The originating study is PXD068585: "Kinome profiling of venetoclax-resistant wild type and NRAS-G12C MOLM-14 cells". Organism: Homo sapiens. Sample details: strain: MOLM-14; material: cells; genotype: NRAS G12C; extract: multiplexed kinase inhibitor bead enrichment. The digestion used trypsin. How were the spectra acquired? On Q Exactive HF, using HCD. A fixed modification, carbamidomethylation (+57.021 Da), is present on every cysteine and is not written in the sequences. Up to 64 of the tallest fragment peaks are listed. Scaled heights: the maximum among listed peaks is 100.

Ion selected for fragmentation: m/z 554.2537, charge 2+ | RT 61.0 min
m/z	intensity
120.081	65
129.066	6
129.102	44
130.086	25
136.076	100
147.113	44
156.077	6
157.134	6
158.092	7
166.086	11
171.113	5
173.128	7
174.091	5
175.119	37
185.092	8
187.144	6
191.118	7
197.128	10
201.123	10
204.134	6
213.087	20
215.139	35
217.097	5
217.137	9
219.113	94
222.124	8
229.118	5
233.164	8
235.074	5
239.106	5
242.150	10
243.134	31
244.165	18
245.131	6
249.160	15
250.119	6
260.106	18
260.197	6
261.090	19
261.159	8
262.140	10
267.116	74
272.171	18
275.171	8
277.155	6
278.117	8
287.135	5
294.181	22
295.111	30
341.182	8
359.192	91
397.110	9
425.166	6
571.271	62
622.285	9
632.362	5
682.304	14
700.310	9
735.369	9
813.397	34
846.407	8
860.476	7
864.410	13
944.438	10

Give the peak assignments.
y1-H2O = 129.10; y1-NH3 = 130.09; immonium Y = 136.08; y1 = 147.11; int PD-CO = 185.09; int PD = 213.09; int LE-CO = 215.14; int ML-CO = 217.14; int LE = 243.13; int ML = 245.13; y2 = 262.14; a2 = 267.12; b2 = 295.11; y3-H2O = 341.18; y3 = 359.19; int PDPD = 425.17; y5 = 571.27; y6-H2O = 682.30; y6 = 700.31; y7 = 813.40; y8 = 944.44

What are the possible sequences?
YMLEPDPDK, probability 99%

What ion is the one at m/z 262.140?
That's y2 at m/z 262.140, in other words the last 2 residues (DK), charge 1+.

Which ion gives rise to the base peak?
m/z 136.076 is identified as immonium Y, representing the immonium ion of tyrosine.